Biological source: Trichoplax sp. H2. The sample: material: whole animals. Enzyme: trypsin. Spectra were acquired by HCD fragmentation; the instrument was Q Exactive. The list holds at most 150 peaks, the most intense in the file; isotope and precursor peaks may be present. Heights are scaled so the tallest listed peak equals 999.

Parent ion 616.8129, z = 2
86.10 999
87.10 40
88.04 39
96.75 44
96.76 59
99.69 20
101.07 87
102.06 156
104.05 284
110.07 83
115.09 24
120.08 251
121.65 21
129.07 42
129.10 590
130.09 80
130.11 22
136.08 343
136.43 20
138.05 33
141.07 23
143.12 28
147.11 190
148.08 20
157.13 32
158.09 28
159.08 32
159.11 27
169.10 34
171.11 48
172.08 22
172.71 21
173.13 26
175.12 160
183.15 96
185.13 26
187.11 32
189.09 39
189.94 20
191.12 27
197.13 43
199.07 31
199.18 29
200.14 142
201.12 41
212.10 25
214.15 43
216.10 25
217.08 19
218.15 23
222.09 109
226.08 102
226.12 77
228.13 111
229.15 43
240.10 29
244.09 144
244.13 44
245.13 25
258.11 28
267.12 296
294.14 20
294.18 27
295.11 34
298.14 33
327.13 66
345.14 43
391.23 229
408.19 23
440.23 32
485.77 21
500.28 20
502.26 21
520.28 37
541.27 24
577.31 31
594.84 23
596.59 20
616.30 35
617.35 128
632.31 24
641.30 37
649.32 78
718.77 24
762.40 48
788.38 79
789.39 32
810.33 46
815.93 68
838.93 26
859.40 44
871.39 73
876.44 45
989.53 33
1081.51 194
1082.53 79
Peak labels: 86.10 [immonium L/I]; 129.10 [y1-H2O]; 120.08 [immonium F]; 391.23 [y3]; 147.11 [y1]; 102.06 [a1]; 244.09 [b2]; 226.08 [b2-H2O]; 130.09 [y1-NH3]; 649.32 [y5]; 762.40 [y6]; 876.44 [y7]; 87.10 [immonium L/I isotope]; 520.28 [y4]; 989.53 [y8]; 294.18 [y2]; 216.10 [a2]; 130.11 [y1-H2O isotope]; 502.26 [y4-H2O]
Peptide matches: {"ENLNIEEPFK": 0.99}
Formula: C55H85N13O19 | Precursor error: +2.3 ppm | Share of listed intensity explained: 42% | Neutral mass: 1231.611 Da | Order not shown by the fragments: E1-N2